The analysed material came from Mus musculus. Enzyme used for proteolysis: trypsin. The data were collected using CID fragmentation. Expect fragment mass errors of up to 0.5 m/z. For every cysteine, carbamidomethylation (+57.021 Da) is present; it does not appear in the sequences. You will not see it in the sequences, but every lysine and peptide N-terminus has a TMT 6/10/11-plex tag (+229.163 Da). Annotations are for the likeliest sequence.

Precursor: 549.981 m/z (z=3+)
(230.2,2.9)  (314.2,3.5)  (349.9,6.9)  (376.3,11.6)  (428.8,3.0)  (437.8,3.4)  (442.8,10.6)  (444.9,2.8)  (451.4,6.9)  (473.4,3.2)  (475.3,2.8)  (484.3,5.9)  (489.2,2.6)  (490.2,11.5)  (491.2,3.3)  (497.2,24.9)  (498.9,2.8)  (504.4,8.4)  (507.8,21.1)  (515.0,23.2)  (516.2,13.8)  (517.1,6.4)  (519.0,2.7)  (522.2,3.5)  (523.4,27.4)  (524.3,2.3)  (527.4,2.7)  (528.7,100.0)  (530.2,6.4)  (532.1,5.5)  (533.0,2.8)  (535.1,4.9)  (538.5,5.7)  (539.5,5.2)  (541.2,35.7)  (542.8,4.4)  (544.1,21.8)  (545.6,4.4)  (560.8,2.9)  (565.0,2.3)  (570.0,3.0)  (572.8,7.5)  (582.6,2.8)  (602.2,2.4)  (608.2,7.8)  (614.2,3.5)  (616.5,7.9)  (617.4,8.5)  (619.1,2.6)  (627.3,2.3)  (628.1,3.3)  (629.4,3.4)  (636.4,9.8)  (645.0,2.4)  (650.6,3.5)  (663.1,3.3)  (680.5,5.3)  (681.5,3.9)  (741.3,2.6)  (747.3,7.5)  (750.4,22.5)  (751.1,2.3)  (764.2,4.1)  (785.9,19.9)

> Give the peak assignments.
544.1 precursor-H2O+++
376.3 y1
442.8 b5++
617.4 y3
504.4 y2

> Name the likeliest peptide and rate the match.
ELFQHM(+15.99)LQK
Probability correct: 0.99

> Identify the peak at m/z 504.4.
It is y2 at m/z 504.4: the last 2 residues (QK), charge 1+.

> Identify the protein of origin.
Alpha-tubulin N-acetyltransferase 1 (Atat1, Q8K341), residues 138 to 146.

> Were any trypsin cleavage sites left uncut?
Missed cleavages: none.

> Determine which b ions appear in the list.
b5.